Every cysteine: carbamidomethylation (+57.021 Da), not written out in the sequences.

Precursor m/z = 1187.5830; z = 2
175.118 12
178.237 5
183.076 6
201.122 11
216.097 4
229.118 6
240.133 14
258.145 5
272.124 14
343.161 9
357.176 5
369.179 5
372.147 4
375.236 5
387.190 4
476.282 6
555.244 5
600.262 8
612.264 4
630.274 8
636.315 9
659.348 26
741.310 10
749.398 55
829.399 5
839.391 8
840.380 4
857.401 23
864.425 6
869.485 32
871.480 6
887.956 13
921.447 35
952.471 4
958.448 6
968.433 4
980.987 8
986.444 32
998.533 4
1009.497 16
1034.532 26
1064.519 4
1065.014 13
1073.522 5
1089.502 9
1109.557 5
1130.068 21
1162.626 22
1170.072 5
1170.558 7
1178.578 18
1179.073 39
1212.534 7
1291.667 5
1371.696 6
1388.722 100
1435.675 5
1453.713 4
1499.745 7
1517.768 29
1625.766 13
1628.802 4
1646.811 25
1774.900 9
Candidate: DLQGGEKEEPEKLGDICTSLR
Certainty: confident, 99%
Alternative assignments: none in contention
Chemical formula: C98H164N28O38S | Calculated monoisotopic mass: 2373.1482 Da | Share of listed intensity explained: 79% | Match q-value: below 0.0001 | Protein match: Synaptotagmin-2 (Syt2, P46097) | Protein's organism: Mus musculus
Assigned peaks:
mz,ion
175.118,y1+
201.122,a2+
229.118,b2+
240.133,int(EK-H2O)
258.145,int(EK)
357.176,b3+
369.179,int(EKE-H2O)
375.236,y3+
387.190,int(EKE)
476.282,y4+
600.262,b6+
636.315,y5+
749.398,y6+
839.391,b8-H2O+
840.380,b8-NH3+
857.401,b8+
864.425,y7+
887.956,y15++
921.447,y8+
952.471,y16++
958.448,a9+
968.433,b9-H2O+
980.987,y17++
986.444,b9+
1009.497,y18++
1034.532,y9+
1064.519,y19-H2O++
1065.014,y19-NH3++
1073.522,y19++
1130.068,y20++
1162.626,y10+
1178.578,prec-H2O++
1179.073,prec-NH3++
1212.534,b11+
1291.667,y11+
1371.696,y12-NH3+
1388.722,y12+
1453.713,b13+
1499.745,y13-H2O+
1517.768,y13+
1625.766,b15+
1628.802,y14-H2O+
1646.811,y14+
1774.900,y15+

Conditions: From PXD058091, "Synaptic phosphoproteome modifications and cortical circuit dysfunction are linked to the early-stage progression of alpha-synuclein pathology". The sample was sourced from Mus musculus. Recorded for this sample: strain: C57; material: sensorimotor cortex homogenate; treatment: alpha-synuclein preformed fibrils; time: 3 months post-injection; extract: phosphopeptide enrichment (PolyMAC). Protease: trypsin. MS instrument: Orbitrap Fusion Lumos | fragmentation: HCD.